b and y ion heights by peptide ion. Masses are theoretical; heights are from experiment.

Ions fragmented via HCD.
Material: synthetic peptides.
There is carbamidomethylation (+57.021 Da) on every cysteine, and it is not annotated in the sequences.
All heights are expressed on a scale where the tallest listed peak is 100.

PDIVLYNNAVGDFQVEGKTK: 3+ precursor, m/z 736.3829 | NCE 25
147.113	3	y(1)
213.087	50	b(2)
248.160	6	y(2)
326.171	55	b(3)
395.227	1	y(7) 2+
425.239	35	b(4)
433.277	12	y(4)
468.761	7	y(8) 2+
526.275	4	y(9) 2+
538.324	23	b(5)
554.785	8	y(10) 2+
562.320	11	y(5)
604.320	11	y(11) 2+
639.838	3	y(12) 2+
661.388	12	y(6)
696.859	10	y(13) 2+
701.387	15	b(6)
753.881	26	y(14) 2+
789.446	7	y(7)
815.430	7	b(7)
835.413	83	y(15) 2+
891.955	100	y(16) 2+
929.473	12	b(8)
936.515	12	y(8)
941.489	74	y(17) 2+
980.494	1	b(18) 2+
998.031	38	y(18) 2+
1000.510	14	b(9)
1051.542	8	y(9)
1055.544	24	y(19) 2+
1099.578	2	b(10)
1108.563	65	y(10)
1207.632	28	y(11)
1271.627	6	b(12)
1278.669	6	y(12)
1392.712	4	y(13)
1506.755	2	y(14)

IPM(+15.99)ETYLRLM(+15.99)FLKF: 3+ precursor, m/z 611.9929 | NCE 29
166.086	58	y(1)
211.144	25	b(2)
294.181	42	y(2)
623.854	17	y(9) 2+
640.823	25	b(10) 2+
674.378	17	y(10) 2+
714.357	100	b(11) 2+
738.900	42	y(11) 2+
770.899	42	b(12) 2+
812.417	58	y(12) 2+
834.946	8	b(13) 2+
860.944	83	y(13) 2+

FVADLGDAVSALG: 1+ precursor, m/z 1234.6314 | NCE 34
189.123	7	y(2)
247.144	78	b(2)
318.181	44	b(3)
433.208	100	b(4)
546.292	21	b(5)
603.314	20	b(6)
718.341	39	b(7)
789.378	46	b(8)
888.446	7	b(9)
975.478	3	b(10)